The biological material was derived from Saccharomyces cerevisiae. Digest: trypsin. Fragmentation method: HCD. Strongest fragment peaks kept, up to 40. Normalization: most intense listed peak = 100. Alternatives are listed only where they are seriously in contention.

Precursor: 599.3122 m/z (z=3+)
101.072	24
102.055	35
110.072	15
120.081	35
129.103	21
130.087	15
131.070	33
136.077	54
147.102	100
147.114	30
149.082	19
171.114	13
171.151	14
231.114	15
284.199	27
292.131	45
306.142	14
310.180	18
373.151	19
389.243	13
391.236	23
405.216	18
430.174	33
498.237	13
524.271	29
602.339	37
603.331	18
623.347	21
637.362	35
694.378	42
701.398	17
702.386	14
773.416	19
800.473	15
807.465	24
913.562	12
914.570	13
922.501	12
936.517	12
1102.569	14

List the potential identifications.
#1 YQLPTEQEIAAYIEK (confident)

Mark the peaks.
immonium Q	101.072
immonium E	102.055
y1-H2O+	129.103
y1-NH3+	130.087
immonium Y	136.077
y1+	147.114
b2+	292.131
y3+	389.243
b3+	405.216
y9-NH3++	524.271
y5+	623.347
y6+	694.378
y7+	807.465
y8+	936.517

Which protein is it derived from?
Small ribosomal subunit protein mS47 (EHD3, P28817), residues 432 to 446.

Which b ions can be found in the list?
b2 and b3.